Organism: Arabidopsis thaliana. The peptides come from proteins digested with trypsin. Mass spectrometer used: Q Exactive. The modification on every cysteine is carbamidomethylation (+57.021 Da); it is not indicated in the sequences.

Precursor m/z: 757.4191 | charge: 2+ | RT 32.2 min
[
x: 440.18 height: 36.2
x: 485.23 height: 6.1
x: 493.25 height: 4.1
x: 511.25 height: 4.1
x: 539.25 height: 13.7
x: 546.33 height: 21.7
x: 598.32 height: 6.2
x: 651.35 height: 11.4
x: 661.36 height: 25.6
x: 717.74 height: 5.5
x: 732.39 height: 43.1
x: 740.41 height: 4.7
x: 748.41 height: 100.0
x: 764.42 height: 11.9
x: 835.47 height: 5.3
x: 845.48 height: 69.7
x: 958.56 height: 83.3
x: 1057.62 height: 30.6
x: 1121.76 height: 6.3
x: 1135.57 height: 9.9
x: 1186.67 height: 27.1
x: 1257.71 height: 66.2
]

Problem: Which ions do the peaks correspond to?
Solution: 440.18: b4-NH3, 539.25: b5-NH3, 546.33: y5, 651.35: b6-H2O, 661.36: y6, 732.39: y7, 748.41: prec-H2O²⁺, 764.42: b7-H2O, 835.47: b8-H2O, 845.48: y8, 958.56: y9, 1057.62: y10, 1135.57: b11-H2O, 1186.67: y11, 1257.71: y12

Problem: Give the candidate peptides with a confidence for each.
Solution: QQAEVILADGQLTK
Assignment confidence: confident, 99%

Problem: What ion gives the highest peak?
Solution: Identity of m/z 748.41: prec-H2O²⁺ - the whole peptide after loss of water.

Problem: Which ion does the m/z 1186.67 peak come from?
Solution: Ion y11 is the peak at m/z 1186.67: the last 11 residues (EVILADGQLTK), charge 1+.

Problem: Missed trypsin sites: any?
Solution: No site was missed.

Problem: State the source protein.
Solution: Protein TIC110, chloroplastic (TIC110, Q8LPR9), residues 782 to 795 (other genes whose proteins hold it: 3).